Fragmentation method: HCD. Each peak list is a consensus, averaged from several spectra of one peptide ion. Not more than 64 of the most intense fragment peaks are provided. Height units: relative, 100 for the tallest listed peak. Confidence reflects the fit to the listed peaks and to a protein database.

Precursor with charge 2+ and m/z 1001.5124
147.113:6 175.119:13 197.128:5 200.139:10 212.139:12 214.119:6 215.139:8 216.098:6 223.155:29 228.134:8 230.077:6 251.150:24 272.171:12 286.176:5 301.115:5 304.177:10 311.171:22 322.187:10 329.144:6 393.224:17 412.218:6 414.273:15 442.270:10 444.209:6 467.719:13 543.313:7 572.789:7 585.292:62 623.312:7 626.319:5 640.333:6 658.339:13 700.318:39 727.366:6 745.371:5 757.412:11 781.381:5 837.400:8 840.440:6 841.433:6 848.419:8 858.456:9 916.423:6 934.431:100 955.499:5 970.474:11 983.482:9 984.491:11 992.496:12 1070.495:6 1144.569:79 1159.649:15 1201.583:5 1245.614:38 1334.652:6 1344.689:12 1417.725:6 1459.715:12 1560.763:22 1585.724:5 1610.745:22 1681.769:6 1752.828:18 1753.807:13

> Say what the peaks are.
197.128 b2-H2O, 200.139 int NI-CO, 215.139 b2, 216.098 int TN, 228.134 int NI, 311.171 b3-H2O, 414.273 a4, 442.270 b4, 444.209 int NITD, 543.313 b5, 572.789 y10++, 623.312 y11++, 640.333 b6-H2O, 658.339 b6, 700.318 y6, 757.412 b7, 840.440 b8-H2O, 841.433 b8-NH3, 858.456 b8, 934.431 y8, 955.499 b9, 992.496 parent-H2O++, 1144.569 y10, 1245.614 y11, 1344.689 y12, 1459.715 y13, 1560.763 y14

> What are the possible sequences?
{"ITNITDVTPIPHNGC[Carbamidomethyl]RPP": "99%"}

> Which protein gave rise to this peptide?
Small ribosomal subunit protein uS11 (rpsK, P0A7R9), residues 107 to 124.

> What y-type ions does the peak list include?
y6, y8, y10, y11, y12, y13 and y14.

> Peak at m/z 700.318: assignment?
The m/z 700.318 peak is y6, meaning the last 6 residues (NGCRPP), charge 1+.